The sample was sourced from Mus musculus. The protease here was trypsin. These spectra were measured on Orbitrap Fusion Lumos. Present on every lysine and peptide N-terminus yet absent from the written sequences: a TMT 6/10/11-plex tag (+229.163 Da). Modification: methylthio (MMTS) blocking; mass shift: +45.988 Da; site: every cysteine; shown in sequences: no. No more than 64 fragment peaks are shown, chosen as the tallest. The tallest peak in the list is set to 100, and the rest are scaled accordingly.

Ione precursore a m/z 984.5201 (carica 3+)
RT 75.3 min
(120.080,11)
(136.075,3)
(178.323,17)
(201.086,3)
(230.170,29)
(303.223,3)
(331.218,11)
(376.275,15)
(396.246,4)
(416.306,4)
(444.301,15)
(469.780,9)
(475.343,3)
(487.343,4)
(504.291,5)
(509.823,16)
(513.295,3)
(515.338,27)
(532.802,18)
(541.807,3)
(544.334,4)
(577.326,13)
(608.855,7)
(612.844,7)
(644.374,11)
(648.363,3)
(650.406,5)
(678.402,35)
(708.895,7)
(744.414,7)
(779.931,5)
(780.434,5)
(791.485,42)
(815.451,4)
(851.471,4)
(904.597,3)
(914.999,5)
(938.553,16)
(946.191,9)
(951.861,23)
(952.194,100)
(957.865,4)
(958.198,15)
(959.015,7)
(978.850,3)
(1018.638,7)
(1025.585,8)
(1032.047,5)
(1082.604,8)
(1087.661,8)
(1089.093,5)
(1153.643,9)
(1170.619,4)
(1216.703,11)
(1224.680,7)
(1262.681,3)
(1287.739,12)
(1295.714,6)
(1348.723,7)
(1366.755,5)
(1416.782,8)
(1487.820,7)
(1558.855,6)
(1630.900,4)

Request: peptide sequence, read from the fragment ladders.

The precursor has m/z 984.5201 and charge 3+, which gives a neutral mass of 2950.538 Da.

y ions: C-terminus first, starting mass water plus a proton (19.018):
y1 376.275: +357.257 = K(+229.16)
y ion 904.597: +528.322 = an unread stretch
y ion 1018.638: +114.041 = perhaps N, or G + G
The last y ion falls 1932.91 short of MH+, which corresponds to an unread stretch

The b ladder begins at 1.007 (a proton) and is read from the N-terminus:
b1 331.218: +330.211 = T with the terminal +229.16
b2 444.301: +113.083 = L/I
b3 515.338: +71.037 = A
b4 678.402: +163.064 = Y
b5 791.485: +113.083 = L/I
b6 938.553: +147.068 = F
b7 1025.585: +87.032 = S
b8 1082.604: +57.019 = G
b9 1153.643: +71.039 = A
b10 1224.680: +71.037 = A
b11 1295.714: +71.034 = A
b12 1366.755: +71.041 = A

From b 1366.755, y 1018.638 and the neutral mass: 567.16 = an unread stretch

These steps get as far as TLAYLFSGAAAA<gap 567.16><gap 114.041><gap 528.322>K, leaving the gaps open. I and L are not distinguished.

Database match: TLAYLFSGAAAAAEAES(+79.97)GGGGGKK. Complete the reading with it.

AEAES(+79.97) accounts for the 567.16 gap (calc. 567.158).
GG accounts for the 114.041 gap (calc. 114.043).
GGGK(+229.16) accounts for the 528.322 gap (calc. 528.322).
Its calculated mass is 2950.541 Da, and the precursor gives 2950.538.

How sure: 0.99
Marked peaks: imm(F) 120.080, imm(Y) 136.075, int. AE 201.086, cleaved tag 230.170, a1 303.223, b1 331.218, y1 376.275, a2 416.306, b2 444.301, a3 487.343, y7^2 509.823, b3 515.338, y8-98^2 544.334, y9-98^2 608.855, y10-98^2 644.374, a4 650.406, b4 678.402, y11-98^2 708.895, y12-98^2 744.414, y13-98^2 779.931, y13-98^2 13C 780.434, b5 791.485, y14-98^2 815.451, y5 904.597, y17-98^2 914.999, b6 938.553, precursor-98^3 951.861, precursor-17^3 978.850, y7 1018.638, b7 1025.585, y19-98^2 1032.047, b8 1082.604, y8-98 1087.661, b9 1153.643, y9-98 1216.703, b10 1224.680, y10-98 1287.739, b11 1295.714, b12 1366.755, y11-98 1416.782, y12-98 1487.820, y13-98 1558.855